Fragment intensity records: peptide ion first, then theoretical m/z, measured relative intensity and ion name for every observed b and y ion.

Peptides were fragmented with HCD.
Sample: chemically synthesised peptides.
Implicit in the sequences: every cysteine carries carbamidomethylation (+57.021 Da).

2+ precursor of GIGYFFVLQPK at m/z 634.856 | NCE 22
147.1128|1 <y1>
171.1128|37 <b2>
228.1343|22 <b3>
244.1656|58 <y2>
372.2242|40 <y3>
391.1976|28 <b4>
439.7604|9 <y7++>
485.3082|27 <y4>
521.2921|8 <y8++>
538.2660|19 <b5>
549.8027|9 <y9++>
584.3766|29 <y5>
606.3448|2 <y10++>
685.3344|8 <b6>
731.4450|70 <y6>
784.4028|13 <b7>
878.5134|100 <y7>
897.4869|16 <b8>
1025.5455|18 <b9>
1041.5768|11 <y8>
1098.5983|70 <y9>

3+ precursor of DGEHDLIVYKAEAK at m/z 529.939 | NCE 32
147.1128|20 <y1>
173.0557|7 <b2>
218.1499|49 <y2>
273.6659|2 <y5++>
302.0983|1 <b3>
347.1925|9 <y3>
355.1976|20 <y6++>
404.7318|14 <y7++>
418.2296|50 <y4>
439.1572|14 <b4>
546.3246|45 <y5>
554.1841|36 <b5>
575.3293|6 <y10++>
621.3117|6 <b11++>
643.8588|22 <y11++>
667.2682|100 <b6>
685.8329|13 <b12++>
709.3879|83 <y6>
780.3522|92 <b7>
808.4564|42 <y7>
879.4207|42 <b8>
921.5404|3 <y8>
1034.6245|2 <y9>
1042.4840|10 <b9>
1149.6514|2 <y10>

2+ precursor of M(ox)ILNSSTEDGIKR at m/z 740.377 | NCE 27
175.1190|25 <y1>
261.1267|59 <b2>
303.2139|8 <y2>
374.2108|67 <b3>
473.3195|33 <y4>
488.2537|12 <b4>
553.7755|7 <y10++>
575.2858|12 <b5>
588.3464|16 <y5>
610.3175|43 <y11++>
717.3890|8 <y6>
818.4366|14 <y7>
905.4687|30 <y8>
992.5007|51 <y9>
1007.4350|9 <b9>
1106.5437|100 <y10>
1219.6277|62 <y11>